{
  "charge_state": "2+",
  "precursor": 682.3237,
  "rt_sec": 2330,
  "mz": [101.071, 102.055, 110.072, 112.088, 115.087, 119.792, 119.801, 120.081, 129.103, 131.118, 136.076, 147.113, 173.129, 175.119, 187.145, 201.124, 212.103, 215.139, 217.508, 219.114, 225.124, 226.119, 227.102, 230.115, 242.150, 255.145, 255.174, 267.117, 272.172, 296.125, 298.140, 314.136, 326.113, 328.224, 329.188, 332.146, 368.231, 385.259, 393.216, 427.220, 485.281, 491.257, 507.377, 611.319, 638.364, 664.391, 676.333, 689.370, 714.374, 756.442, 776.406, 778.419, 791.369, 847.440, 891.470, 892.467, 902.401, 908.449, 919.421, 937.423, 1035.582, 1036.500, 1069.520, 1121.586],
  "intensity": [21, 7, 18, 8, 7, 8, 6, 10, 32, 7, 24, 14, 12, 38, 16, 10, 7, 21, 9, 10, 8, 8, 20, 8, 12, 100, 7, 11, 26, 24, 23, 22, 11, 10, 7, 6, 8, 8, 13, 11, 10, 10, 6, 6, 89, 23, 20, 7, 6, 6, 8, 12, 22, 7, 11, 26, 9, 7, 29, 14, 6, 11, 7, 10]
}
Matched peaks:
- imm. Q, 101.071
- imm. R-NH3, 112.088
- y1, 175.119
- b2-H2O, 227.102
- b3-H2O, 314.136
- b3, 332.146
- b4-H2O, 427.220
- y5, 491.257
- y7, 676.333
- y8, 791.369
- y9-NH3, 902.401
- y9, 919.421
Peptide: [Acetyl]-TTSLQDGQSAASR
Assignment confidence: confident
Modified residues: acetylation on the N-terminus
Chemical formula: C53H90N18O24
Theoretical neutral mass: 1362.6375 Da
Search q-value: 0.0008
From protein: Growth factor receptor-bound protein 14 (GRB14, Q14449)
Organism: Homo sapiens
Observed mass: 1362.633 Da
Order taken from the database: T1-S3, G7-Q8, S9-S12

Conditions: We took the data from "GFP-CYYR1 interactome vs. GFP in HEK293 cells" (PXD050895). organism=Homo sapiens. Conditions of this sample: strain: HEK293; material: cell lysate; extract: GFP-Trap affinity pull-down. Proteins were subjected to digestion with trypsin. The instrument was Q Exactive HF-X, and the fragmentation method was HCD.